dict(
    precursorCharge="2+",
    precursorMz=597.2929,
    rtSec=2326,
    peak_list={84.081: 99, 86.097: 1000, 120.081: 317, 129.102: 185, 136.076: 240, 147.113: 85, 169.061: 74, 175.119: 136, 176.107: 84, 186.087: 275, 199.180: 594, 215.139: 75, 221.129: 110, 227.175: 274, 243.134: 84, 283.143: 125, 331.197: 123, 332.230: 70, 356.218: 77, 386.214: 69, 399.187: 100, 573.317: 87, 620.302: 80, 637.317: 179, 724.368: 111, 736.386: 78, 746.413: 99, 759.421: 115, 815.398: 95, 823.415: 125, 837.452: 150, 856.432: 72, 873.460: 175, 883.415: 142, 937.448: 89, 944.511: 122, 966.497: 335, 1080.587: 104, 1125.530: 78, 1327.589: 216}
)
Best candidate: ANANSVMM(+15.99)ALR
Probability: 0.55
Competing matches: ANANSVM(+15.99)MALR [0.40]
Taxon: Sordaria macrospora
Fragment matches (top candidate): 86.097 -> immonium L/I, 169.061 -> b2-NH3, 175.119 -> y1, 186.087 -> b2, 573.317 -> y5-CH4SO, 637.317 -> y5, 736.386 -> y6, 759.421 -> y7-CH4SO, 823.415 -> y7, 873.460 -> y8-CH4SO, 937.448 -> y8

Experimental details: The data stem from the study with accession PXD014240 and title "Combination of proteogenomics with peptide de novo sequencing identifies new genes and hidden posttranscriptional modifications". Origin (species): Sordaria macrospora. The sample: strain: R19027 (wild type); genotype: wild type; genome: PRJNA391581; material: mycelium; time: 7 days; medium: BMM liquid medium; method: trypsin digestion, pH 8. Protease used: trypsin.